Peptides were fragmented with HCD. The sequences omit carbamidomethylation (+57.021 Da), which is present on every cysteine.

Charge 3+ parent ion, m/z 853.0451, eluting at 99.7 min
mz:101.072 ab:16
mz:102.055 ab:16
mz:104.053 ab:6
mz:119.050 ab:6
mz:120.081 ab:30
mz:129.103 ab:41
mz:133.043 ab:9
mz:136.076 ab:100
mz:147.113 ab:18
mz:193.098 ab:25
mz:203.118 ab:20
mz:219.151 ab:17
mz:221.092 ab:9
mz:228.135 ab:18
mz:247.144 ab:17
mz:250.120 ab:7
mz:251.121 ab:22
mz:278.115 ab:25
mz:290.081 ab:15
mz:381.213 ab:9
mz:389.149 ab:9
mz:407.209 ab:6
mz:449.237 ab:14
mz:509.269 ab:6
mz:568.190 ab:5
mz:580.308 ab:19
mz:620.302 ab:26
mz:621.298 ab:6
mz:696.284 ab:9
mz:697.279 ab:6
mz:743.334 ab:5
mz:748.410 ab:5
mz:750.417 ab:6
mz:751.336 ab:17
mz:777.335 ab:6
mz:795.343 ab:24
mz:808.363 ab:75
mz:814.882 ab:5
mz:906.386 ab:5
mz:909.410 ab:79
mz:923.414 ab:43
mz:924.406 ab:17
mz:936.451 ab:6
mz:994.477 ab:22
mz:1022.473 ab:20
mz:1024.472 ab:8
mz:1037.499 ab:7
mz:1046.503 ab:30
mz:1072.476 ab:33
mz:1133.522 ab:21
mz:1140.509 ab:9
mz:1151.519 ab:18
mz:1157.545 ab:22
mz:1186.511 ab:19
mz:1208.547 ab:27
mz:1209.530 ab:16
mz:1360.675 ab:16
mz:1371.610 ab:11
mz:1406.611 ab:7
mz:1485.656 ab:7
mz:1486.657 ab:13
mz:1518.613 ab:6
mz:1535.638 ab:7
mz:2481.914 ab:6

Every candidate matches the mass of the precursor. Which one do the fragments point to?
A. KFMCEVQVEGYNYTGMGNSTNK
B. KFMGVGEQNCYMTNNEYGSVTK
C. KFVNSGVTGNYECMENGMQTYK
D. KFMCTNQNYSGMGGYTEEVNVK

Selected: A, KFMCEVQVEGYNYTGMGNSTNK. The b and y ion matches total 20 for A, 4 for B, 1 for C and 2 for D.

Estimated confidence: firm, 99%
Fragment annotation:
  101.07 Q immonium
  102.06 E immonium
  104.05 M immonium
  120.08 F immonium
  129.10 y1-H2O
  133.04 C(cam) immonium
  136.08 Y immonium
  147.11 y1
  193.10 int. GY-CO
  221.09 int. GY
  228.14 int. VQ
  250.12 int. YN-CO
  278.12 int. YN
  290.08 int. CE
  389.15 int. CEV
  407.21 b3
  449.24 y4
  568.19 int. FMCE
  620.30 y6
  696.28 b5
  743.33 b12^2
  751.34 y7
  777.34 b6-H2O
  795.34 b6
  808.36 y8
  906.39 b7-NH3
  909.41 y9
  923.41 b7
  1022.47 b8
  1072.48 y10
  1133.52 b9-H2O
  1151.52 b9
  1186.51 y11
  1208.55 b10
  1371.61 b11
  1406.61 y13
  1485.66 b12
  1486.66 b12 isotope
  1518.61 y14-NH3
  1535.64 y14